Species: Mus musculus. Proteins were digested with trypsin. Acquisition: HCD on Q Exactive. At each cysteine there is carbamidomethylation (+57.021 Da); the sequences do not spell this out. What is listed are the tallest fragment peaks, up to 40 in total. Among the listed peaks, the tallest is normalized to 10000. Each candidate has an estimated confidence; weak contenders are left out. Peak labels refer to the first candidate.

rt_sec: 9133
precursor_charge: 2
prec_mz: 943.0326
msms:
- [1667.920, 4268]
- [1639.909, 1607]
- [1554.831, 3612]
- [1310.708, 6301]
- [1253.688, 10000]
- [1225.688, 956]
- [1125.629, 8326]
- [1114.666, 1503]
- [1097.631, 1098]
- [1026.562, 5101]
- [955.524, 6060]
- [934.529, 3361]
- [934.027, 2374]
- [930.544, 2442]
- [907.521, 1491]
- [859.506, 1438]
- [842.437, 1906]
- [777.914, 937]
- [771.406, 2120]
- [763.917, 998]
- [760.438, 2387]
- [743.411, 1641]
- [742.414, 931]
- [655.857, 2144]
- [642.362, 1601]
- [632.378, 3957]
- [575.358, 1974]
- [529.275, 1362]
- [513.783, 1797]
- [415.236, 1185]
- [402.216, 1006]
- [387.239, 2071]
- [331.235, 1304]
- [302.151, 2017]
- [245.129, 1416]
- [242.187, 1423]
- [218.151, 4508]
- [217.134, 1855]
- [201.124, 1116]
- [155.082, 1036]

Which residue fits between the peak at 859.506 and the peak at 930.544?
The match is alanine (A): gap 71.038, residue mass 71.037.

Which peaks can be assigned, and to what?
{"218.151": "y2 +KA", "331.235": "y3 +I", "575.358": "y5 +PF", "632.378": "y6 +G", "760.438": "y7 +Q", "859.506": "y8 +V", "930.544": "y9 +A", "1114.666": "y11 +AI", "529.275": "b5", "642.362": "b6 +I", "771.406": "b7 +E", "842.437": "b8 +A", "955.524": "b9 +I", "1026.562": "b10 +A", "513.783": "b10++", "1125.629": "b11 +V", "1253.688": "b12 +Q", "1310.708": "b13 +G", "655.857": "b13++", "1554.831": "b15 +PF", "777.914": "b15++", "1667.920": "b16 +I", "201.124": "y2-NH3", "1097.631": "y11-NH3", "1225.688": "y12-H2O", "743.411": "a7", "934.027": "precursor-H2O++", "934.529": "precursor-NH3++", "155.082": "GP internal", "217.134": "PF-CO internal", "242.187": "IK internal", "245.129": "PF internal", "302.151": "GPF internal", "415.236": "GPFI internal"}

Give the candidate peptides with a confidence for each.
{"GSRVEIEAIAVQGPFIKA": "99%"}

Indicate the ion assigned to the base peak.
The ion at m/z 1253.688 is b12, corresponding to the first 12 residues (GSRVEIEAIAVQ), charge 1+.